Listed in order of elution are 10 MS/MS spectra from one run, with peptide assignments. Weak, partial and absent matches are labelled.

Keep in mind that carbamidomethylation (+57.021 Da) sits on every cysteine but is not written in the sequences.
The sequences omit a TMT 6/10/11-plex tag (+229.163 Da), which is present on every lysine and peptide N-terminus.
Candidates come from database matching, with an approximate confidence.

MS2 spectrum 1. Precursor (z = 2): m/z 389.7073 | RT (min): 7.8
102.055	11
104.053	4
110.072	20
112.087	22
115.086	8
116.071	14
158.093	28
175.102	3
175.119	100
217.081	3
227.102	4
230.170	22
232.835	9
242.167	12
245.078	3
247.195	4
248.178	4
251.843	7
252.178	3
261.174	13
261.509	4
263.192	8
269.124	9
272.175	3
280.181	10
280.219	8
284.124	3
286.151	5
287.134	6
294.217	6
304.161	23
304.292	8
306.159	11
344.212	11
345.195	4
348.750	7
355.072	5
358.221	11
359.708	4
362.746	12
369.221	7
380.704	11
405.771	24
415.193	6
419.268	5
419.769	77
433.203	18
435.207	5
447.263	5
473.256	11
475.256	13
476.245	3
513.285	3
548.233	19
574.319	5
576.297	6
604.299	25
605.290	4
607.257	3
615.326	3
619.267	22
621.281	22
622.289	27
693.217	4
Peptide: none found

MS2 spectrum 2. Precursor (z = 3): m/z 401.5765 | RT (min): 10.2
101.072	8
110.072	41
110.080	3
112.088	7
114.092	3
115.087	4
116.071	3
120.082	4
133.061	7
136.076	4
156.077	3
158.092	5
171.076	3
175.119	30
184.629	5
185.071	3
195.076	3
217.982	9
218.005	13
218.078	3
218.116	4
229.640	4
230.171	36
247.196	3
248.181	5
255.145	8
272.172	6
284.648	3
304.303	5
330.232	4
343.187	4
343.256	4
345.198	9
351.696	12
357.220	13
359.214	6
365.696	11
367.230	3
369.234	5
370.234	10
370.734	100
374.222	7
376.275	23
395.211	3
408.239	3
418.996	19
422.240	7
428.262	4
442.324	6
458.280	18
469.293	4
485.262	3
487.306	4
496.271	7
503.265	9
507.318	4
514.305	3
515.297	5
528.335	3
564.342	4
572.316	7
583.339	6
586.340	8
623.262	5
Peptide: EVQFVVPR
Chance of being right: 50%
Peak labels: {"y1": 175.119, "y2": 272.172, "b1": 359.214, "b2": 458.280, "b3": 586.340, "y1-NH3": 158.092, "y2-NH3": 255.145, "Imm-Q": 101.072, "Imm-R-NH3": 112.088, "Imm-F": 120.082, "whole tag": 230.171}

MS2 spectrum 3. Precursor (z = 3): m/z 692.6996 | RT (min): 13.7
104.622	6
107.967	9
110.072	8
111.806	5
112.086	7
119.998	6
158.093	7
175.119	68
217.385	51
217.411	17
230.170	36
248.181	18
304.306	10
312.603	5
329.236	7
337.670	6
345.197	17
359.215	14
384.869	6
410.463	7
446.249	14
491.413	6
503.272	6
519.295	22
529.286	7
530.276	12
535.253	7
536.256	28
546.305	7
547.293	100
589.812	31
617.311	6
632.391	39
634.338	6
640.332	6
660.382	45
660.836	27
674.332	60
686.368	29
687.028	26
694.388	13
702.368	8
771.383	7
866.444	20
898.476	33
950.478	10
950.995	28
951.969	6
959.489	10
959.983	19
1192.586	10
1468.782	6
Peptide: DGGASGPPPGRPVGASSGPAR
Chance of being right: 90%
Peak labels: {"y1": 175.119, "y10": 898.476, "y20++": 866.444, "b1": 345.197, "b4": 530.276, "b5": 617.311, "b6": 674.332, "b7": 771.383, "b11++": 589.812, "y1-NH3": 158.093, "y12-H2O++": 547.293, "precursor-NH3+++": 687.028, "Imm-R-NH3": 112.086, "whole tag": 230.170}

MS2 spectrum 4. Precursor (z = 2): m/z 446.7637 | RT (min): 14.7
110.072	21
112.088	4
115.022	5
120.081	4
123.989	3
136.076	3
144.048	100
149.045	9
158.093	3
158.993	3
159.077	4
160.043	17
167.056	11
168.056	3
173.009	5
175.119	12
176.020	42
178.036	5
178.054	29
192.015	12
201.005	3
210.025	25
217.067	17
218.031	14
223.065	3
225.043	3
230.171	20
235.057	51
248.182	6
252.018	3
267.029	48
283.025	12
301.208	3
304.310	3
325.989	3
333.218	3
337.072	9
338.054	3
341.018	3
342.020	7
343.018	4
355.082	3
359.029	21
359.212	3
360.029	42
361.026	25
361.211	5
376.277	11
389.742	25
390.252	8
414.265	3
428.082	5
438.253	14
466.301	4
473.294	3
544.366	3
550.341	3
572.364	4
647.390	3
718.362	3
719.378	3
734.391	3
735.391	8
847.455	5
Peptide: not identified

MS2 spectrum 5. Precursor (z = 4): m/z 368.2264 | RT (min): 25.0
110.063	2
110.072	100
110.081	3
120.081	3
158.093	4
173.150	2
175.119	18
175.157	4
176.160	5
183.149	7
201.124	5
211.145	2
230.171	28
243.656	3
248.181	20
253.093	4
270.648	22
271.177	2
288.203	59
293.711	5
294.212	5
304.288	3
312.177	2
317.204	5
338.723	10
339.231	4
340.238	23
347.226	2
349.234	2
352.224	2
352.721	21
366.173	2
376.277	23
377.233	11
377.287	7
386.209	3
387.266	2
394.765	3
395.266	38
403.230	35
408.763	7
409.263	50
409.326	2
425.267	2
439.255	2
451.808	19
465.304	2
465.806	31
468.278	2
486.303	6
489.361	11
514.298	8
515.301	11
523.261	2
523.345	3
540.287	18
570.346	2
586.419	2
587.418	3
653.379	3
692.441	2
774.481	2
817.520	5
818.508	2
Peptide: KTEDHLLR
Chance of being right: 25%
Peak labels: {"y1": 175.119, "y2": 288.203, "y5": 653.379, "b3": 817.520, "b3++": 409.263, "y1-NH3": 158.093, "y2-NH3": 271.177, "Imm-H": 110.072, "whole tag": 230.171}

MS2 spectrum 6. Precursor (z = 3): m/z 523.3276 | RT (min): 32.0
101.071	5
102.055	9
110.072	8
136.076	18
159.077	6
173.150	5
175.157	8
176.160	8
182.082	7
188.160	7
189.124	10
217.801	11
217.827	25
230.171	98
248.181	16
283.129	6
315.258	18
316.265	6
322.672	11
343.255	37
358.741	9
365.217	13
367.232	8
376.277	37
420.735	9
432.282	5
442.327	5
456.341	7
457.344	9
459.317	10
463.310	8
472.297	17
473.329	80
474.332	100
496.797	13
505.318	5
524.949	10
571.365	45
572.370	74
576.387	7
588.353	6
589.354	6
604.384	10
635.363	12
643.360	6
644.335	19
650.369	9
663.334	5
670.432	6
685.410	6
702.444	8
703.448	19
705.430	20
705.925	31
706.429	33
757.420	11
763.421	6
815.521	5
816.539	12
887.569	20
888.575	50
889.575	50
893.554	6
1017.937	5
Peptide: KEFELSK
Chance of being right: 80%
Peak labels: {"y1": 376.277, "y2": 463.310, "y3": 576.387, "y4": 705.430, "b2++": 358.741, "b4++": 496.797, "Imm-E": 102.055, "whole tag": 230.171}

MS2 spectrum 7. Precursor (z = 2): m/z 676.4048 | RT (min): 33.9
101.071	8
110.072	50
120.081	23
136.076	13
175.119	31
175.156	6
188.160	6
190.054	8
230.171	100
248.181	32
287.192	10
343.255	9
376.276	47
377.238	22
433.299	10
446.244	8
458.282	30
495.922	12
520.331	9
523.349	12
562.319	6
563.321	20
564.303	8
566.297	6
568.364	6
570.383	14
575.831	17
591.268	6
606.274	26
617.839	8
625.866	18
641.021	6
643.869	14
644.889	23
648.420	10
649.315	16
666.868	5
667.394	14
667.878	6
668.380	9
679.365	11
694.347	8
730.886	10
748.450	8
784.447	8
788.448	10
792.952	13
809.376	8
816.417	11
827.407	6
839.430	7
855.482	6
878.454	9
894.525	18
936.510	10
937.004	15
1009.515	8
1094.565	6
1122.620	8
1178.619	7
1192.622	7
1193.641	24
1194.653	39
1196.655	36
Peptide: GPLASSSFK
Chance of being right: 75%
Peak labels: {"y1": 376.276, "y2": 523.349, "y5": 784.447, "y6": 855.482, "b1": 287.192, "b4": 568.364, "precursor-H2O++": 667.394, "precursor-NH3++": 667.878, "Imm-F": 120.081, "whole tag": 230.171, "precursor-NH3++ isotope": 668.380}

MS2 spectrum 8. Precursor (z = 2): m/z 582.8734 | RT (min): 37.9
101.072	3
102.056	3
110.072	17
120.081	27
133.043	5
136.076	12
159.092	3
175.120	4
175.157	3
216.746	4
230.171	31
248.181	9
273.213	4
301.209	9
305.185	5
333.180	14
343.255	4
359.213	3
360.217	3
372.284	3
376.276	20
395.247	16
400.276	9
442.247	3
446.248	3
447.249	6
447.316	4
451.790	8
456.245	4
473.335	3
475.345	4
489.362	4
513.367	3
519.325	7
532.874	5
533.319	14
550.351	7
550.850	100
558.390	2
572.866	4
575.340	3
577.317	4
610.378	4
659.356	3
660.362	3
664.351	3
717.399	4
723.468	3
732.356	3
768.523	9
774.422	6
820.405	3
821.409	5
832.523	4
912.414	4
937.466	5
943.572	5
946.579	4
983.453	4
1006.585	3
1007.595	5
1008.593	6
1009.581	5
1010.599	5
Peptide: no confident match

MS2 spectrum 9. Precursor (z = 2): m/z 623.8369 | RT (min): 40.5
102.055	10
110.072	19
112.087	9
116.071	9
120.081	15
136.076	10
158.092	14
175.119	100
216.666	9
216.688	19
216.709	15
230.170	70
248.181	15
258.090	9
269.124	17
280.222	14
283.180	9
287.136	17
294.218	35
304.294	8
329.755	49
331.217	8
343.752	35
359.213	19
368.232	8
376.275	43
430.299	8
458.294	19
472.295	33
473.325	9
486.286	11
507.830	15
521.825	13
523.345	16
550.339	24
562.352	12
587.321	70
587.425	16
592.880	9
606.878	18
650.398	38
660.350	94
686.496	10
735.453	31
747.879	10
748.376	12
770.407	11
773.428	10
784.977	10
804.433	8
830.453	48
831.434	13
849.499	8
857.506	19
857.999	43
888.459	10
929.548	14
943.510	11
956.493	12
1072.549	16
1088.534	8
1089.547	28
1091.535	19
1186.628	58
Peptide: ELDWGIER
Chance of being right: 40%
Peak labels: {"y1": 175.119, "y5": 660.350, "y7": 888.459, "b1": 359.213, "b2": 472.295, "b3": 587.321, "b6": 943.510, "b7": 1072.549, "y1-NH3": 158.092, "y2-NH3": 287.136, "a1": 331.217, "Imm-E": 102.055, "Imm-R-NH3": 112.087, "whole tag": 230.170}

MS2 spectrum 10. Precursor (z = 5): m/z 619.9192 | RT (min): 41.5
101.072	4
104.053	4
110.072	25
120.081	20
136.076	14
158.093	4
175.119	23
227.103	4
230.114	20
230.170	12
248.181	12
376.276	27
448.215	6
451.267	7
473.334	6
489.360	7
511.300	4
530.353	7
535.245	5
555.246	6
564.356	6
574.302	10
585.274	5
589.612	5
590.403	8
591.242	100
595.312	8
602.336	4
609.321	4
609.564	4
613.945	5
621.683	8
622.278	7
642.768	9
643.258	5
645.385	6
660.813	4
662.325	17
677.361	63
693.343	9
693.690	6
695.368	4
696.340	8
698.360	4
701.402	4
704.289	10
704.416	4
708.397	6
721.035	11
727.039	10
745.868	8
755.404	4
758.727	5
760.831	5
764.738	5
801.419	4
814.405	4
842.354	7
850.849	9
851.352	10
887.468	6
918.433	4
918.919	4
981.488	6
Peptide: unassigned

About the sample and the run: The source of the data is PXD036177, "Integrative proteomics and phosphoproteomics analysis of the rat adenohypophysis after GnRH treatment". Sample species: Rattus norvegicus. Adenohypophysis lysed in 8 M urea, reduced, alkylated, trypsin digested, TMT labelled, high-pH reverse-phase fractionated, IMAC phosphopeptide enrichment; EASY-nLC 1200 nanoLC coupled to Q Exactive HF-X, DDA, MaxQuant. Sample conditions: material: adenohypophysis; multiplexed conditions: negative control and GnRH (gonadorelin) treated. Cleaved with trypsin. Note that fragmentation was by HCD.